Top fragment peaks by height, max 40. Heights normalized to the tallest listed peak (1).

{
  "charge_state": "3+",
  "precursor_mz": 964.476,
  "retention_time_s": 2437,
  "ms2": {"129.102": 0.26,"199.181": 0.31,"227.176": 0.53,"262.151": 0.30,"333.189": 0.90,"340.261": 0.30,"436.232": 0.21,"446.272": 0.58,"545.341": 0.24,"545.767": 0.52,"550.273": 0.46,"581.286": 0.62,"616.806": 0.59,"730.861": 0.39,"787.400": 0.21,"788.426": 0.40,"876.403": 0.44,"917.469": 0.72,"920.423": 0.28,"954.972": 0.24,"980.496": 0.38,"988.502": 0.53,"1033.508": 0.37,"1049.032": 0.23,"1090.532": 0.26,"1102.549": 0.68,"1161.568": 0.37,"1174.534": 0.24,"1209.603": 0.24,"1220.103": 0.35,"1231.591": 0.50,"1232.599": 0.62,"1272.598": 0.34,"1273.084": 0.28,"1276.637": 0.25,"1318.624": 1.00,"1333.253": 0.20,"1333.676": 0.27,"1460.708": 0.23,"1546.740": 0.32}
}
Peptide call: ANHINPDGTLGAALDISENAENEVIASR
Reliability: 99%
Modifications: none | Theoretical neutral mass: 2890.4057 Da | Explained intensity: 71% | From protein: PKD/Chitinase domain-containing protein (Celly_2489, F0RI25) | Location: 138-165 | Organism: Cellulophaga lytica | Neutral mass: 2890.406 Da | Order not shown by the fragments: A1-I4, P6-T9, N22-E23, S27-R28
Annotation: 262.151 = y2+; 333.189 = y3+; 436.232 = b4+; 446.272 = y4+; 545.341 = y5+; 545.767 = b11++; 550.273 = b5+; 581.286 = b12++; 616.806 = b13++; 730.861 = b15++; 787.400 = b16++; 788.426 = y7+; 917.469 = y8+; 920.423 = b9+; 988.502 = y9+; 1033.508 = b10+; 1090.532 = b11+; 1102.549 = y10+; 1161.568 = b12+; 1231.591 = y11+; 1232.599 = b13+; 1276.637 = y25-NH3++; 1318.624 = y12+; 1460.708 = b15+; 1546.740 = y14+

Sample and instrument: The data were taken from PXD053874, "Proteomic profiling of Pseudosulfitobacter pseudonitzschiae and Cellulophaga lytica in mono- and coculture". Organisms in this study: Cellulophaga lytica and Pseudosulfitobacter pseudonitzschiae. Sample details: material: cells from agar colonies; medium: RMAR agar (1.2% agar). enzyme=trypsin. Mass spectrometer Orbitrap Exploris 480, fragmentation HCD.